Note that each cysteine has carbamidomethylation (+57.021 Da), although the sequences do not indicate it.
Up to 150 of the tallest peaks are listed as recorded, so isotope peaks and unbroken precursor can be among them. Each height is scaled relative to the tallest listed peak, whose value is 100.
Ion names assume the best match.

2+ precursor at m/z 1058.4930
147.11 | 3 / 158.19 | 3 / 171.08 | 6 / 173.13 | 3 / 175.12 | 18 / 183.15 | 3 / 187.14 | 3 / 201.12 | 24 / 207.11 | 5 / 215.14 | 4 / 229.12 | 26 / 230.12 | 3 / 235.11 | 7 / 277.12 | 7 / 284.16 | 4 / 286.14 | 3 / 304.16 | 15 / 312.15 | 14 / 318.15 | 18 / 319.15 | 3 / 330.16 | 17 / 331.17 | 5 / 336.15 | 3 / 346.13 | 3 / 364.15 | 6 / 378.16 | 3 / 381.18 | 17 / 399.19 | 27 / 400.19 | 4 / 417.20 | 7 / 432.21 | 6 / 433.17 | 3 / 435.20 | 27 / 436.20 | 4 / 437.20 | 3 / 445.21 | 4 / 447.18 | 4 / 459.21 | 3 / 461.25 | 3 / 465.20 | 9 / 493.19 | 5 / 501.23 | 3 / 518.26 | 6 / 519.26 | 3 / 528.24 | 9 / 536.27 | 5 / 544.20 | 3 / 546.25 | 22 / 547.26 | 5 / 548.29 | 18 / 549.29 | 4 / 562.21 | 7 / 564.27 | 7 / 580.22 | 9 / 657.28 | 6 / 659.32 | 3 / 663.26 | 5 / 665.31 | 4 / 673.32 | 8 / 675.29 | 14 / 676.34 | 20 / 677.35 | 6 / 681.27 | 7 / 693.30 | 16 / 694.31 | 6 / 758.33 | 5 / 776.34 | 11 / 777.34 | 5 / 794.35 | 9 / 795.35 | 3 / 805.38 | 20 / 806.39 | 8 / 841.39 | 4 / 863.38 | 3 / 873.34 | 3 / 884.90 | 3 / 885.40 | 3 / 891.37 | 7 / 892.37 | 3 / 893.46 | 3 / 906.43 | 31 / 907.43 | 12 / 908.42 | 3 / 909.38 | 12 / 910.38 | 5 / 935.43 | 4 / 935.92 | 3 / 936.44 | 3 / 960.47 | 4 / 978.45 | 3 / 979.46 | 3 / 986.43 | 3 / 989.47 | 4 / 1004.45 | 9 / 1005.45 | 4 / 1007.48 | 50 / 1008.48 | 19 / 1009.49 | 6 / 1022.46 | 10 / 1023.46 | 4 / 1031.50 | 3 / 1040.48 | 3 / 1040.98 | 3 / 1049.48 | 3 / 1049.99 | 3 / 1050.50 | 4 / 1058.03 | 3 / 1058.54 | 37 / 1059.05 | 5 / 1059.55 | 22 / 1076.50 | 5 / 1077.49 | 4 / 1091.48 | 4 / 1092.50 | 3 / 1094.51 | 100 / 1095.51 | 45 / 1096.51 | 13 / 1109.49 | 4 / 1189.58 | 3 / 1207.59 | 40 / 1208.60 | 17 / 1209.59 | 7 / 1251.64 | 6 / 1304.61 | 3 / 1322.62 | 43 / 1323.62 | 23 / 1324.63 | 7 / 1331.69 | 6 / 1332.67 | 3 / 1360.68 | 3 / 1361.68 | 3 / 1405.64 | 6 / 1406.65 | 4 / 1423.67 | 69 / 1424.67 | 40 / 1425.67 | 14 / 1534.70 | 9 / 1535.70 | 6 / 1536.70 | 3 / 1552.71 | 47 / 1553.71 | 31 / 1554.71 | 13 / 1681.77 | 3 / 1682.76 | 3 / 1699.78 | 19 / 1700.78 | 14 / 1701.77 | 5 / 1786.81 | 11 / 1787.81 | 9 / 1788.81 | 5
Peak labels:
1094.51	y9
1423.67	y12
1007.48	y8
1552.71	y13
1095.51	y9 13C
1322.62	y11
1207.59	y10
1424.67	y12 13C
1553.71	y13 13C
906.43	y7
435.20	y3
399.19	b4-H2O
229.12	b2
201.12	a2
1323.62	y11 13C
546.25	b5-H2O
805.38	y6
676.34	y5
1008.48	y8 13C
1699.78	y14
318.15	int TSF-H2O
548.29	y4
175.12	y1
1208.60	y10 13C
330.16	b3
693.30	b6
304.16	y2
1700.78	y14 13C
675.29	b6-H2O
1425.67	y12 13C2
312.15	b3-H2O
1554.71	y13 13C2
1096.51	y9 13C2
909.38	b8
907.43	y7 13C
1786.81	y15
776.34	b7-H2O
1022.46	b9
1004.45	b9-H2O
794.35	b7
1787.81	y15 13C
465.20	int TSFE
1534.70	y13-H2O
806.39	y6 13C
417.20	b4
1324.63	y11 13C2
1209.59	y10 13C2
235.11	int SF
891.37	b8-H2O
564.27	b5
277.12	int FE
1535.70	y13-H2O 13C
1009.49	y8 13C2
694.31	b6 13C
364.15	int SFE
677.35	y5 13C
536.27	a5
547.26	b5-H2O 13C
207.11	int SF-CO
331.17	b3 13C
777.34	b7-H2O 13C
910.38	b8 13C
493.19	int FETD
1076.50	y9-H2O
1788.81	y15 13C2
1005.45	b9-H2O 13C
215.14	int LT
1091.48	b10-H2O
935.43	y16-H2O 2+
841.39	y14-H2O 2+
1109.49	b10
400.19	b4-H2O 13C
989.47	y8-H2O
549.29	y4 13C
665.31	a6
1077.49	y9-NH3
436.20	y3 13C
1682.76	y14-NH3
1304.61	y11-H2O
1049.48	precursor-H2O 2+
1049.99	precursor-H2O 2+ 13C
892.37	b8-H2O 13C
659.32	y5-NH3
884.90	y15-H2O 2+
1681.77	b15
795.35	b7 13C
885.40	y15-H2O 2+ 13C
1536.70	y13-H2O 13C2
1189.58	y10-H2O
187.14	int LT-CO
935.92	y16-NH3 2+
319.15	int TSF-H2O 13C
336.15	int TSF
378.16	int FET
Peptide: DLTSFETDLSTTEQLMER
Match confidence: confident
Next best: none
Modifications: none
Calculated monoisotopic mass: 2114.9678 Da
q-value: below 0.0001
Measured neutral mass: 2114.971 Da
Residues the ladder does not order: D1-L2

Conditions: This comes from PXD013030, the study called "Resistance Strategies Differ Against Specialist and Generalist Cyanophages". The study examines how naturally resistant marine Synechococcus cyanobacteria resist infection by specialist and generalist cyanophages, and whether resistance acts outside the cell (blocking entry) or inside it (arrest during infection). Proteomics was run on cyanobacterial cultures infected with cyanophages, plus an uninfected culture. The sample: organism: Synechococcus; treatment: cyanophage infection. Proteolysis: trypsin. Acquired on Q Exactive with HCD.